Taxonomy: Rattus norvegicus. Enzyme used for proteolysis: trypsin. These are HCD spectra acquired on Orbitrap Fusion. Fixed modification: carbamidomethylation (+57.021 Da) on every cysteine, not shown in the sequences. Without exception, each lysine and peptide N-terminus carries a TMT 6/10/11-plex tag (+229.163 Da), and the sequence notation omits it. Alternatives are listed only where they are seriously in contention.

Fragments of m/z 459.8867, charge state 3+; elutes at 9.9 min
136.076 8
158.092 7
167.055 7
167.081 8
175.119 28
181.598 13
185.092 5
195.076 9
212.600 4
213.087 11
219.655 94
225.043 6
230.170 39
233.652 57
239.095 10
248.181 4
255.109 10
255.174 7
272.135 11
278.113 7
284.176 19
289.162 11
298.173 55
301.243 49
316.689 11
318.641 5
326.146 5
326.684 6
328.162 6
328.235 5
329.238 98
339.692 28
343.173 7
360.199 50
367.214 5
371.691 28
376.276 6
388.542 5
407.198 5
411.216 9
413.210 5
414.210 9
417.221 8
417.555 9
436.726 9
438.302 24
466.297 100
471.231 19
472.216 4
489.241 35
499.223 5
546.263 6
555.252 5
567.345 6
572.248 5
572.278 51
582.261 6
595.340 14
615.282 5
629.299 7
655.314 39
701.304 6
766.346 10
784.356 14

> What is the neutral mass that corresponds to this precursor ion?
Applying (m/z − 1.00728) × 3 yields 1376.638 Da.

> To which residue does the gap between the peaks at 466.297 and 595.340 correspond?
Here the gap is 129.043, a match for glutamate (E) with its residue mass of 129.043.

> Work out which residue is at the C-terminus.
Arginine, i.e. R.

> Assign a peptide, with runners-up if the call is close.
1. VHEM(+15.99)M(+15.99)EANR 0.99

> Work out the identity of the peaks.
466.297 = b2 | 329.238 = b1 | 233.652 = b2++ | 298.173 = b3++ | 572.278 = y5-CH4SO | 360.199 = y3 | 301.243 = a1 | 230.170 = intact tag | 489.241 = y4 | 371.691 = b4++ | 175.119 = y1 | 438.302 = a2 | 471.231 = y4-H2O | 595.340 = b3 | 289.162 = y2 | 272.135 = y2-NH3 | 158.092 = y1-NH3 | 343.173 = y3-NH3 | 567.345 = a3 | 318.641 = y5++ | 472.216 = y4-NH3

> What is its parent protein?
Plexin-B2 (Plxnb2, A6K7K6), residues 320 to 328.

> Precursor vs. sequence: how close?
Error in ppm: +0.2 (calculated m/z 459.8866).

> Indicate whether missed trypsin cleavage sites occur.
No missed sites.

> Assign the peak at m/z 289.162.
The m/z 289.162 peak is y2, meaning the last 2 residues (NR), charge 1+.